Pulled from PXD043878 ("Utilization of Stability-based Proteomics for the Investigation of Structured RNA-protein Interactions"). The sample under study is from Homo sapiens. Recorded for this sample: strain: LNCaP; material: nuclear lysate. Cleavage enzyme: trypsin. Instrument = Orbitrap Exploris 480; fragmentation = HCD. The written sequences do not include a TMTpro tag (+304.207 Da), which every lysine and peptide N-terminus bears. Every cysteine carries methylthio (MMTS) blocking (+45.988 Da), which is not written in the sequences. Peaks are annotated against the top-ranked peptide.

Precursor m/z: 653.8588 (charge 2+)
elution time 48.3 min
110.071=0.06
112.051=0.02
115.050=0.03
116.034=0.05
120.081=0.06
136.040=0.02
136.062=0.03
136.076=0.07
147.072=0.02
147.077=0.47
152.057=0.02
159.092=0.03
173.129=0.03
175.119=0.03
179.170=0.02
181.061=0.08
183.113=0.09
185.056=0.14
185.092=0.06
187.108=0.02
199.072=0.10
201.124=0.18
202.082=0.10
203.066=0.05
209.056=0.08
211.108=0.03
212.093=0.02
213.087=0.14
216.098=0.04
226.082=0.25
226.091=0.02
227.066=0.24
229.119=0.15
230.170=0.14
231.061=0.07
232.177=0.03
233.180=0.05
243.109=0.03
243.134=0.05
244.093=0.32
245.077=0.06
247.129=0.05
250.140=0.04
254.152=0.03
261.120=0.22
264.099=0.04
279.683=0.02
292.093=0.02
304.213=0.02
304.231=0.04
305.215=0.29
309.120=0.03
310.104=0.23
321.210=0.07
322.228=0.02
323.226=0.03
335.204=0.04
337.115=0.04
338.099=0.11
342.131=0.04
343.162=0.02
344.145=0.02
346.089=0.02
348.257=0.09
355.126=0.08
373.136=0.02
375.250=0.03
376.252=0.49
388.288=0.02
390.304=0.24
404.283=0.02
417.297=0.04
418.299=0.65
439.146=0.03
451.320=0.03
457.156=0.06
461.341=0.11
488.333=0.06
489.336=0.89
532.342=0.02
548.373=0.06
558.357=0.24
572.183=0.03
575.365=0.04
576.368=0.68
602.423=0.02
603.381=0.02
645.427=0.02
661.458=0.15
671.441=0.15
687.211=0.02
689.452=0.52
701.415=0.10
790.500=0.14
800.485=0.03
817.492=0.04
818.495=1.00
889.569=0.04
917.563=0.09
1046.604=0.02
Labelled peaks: 147.077 [y1]; 261.120 [y2]; 418.299 [b1]; 489.336 [b2]; 576.368 [b3]; 689.452 [b4]; 818.495 [b5]; 917.563 [b6]; 1046.604 [b7]; 243.109 [y2-H2O]; 244.093 [y2-NH3]; 373.136 [y3-NH3]; 558.357 [b3-H2O]; 671.441 [b4-H2O]; 800.485 [b5-H2O]; 390.304 [a1]; 461.341 [a2]; 548.373 [a3]; 661.458 [a4]; 790.500 [a5]; 889.569 [a6]; 173.129 [SL-CO internal]; 183.113 [SL-H2O internal]; 201.124 [SL internal]; 211.108 [EV-H2O internal]; 229.119 [EV internal]; 243.134 [LE internal]; 343.162 [VEN internal]; 305.215 [tag ion]
Proposed peptide: IASLEVENQ
Chance of being right: 99%
Competing matches: none found
PTMs: only the fixed ones; Molecular formula: C50[13C]7H96N12[15N]2O20; Error: -5.4 ppm; Share of listed intensity explained: 61%; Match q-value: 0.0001; Protein: Elongation factor 1-delta (EEF1D, P29692); Location: 84-92; Cleavage: one end was not made by the enzyme; Order not shown by the fragments: none